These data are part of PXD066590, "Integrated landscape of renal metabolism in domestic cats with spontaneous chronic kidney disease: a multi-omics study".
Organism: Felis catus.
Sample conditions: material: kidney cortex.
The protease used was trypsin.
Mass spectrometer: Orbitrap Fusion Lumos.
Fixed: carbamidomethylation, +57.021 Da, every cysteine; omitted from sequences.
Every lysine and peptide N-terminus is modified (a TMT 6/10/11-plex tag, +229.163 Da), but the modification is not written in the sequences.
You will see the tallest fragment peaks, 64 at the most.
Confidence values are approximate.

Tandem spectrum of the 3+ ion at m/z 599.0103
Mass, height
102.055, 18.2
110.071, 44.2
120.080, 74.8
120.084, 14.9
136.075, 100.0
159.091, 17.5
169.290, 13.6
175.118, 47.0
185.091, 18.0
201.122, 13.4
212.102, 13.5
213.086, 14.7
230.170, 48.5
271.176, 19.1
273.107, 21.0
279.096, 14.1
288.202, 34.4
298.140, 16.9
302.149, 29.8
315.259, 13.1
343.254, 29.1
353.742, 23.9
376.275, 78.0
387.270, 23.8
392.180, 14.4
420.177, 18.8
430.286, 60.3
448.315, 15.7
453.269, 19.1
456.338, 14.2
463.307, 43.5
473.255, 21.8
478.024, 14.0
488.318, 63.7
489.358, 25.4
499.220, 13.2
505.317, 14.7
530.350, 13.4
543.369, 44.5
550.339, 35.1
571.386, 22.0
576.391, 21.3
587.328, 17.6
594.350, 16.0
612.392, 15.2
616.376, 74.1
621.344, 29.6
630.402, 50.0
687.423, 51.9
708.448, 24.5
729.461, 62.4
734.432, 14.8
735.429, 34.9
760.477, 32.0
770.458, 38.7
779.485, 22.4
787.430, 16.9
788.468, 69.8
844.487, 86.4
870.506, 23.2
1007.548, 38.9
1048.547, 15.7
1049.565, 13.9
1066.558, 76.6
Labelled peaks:
- 136.075: Imm-Y
- 844.487: y(7)
- 1066.558: b(8)
- 616.376: y(5)
- 788.468: b(6)
- 488.318: y(4)
- 729.461: y(6)
- 430.286: b(2)
- 687.423: b(5)
- 630.402: b(4)
- 230.170: whole tag
- 175.118: y(1)
- 543.369: b(3)
- 1007.548: y(8)
- 770.458: b(6)-H2O
- 288.202: y(2)
- 760.477: a(6)
- 343.254: b(1)
- 387.270: y(3)
- 271.176: y(2)-NH3
- 1048.547: b(8)-H2O
- 612.392: b(4)-H2O
- 392.180: internal-YDL
- 279.096: internal-YD
- 201.122: internal-SI
- 315.259: a(1)
Proposed peptide: LSISGTYDLQTVLR 0.99
Elemental formula: C77[13C]4H136N19[15N]O25
Calculated monoisotopic mass: 1794.0090 Da
Bond coverage: 13 of 13
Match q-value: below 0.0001
From protein: Serpin domain-containing protein (SERPINA4, A0ABI7Y024)
Position in protein: 382-395
Organism: Felis catus
Stretches of unproven order: none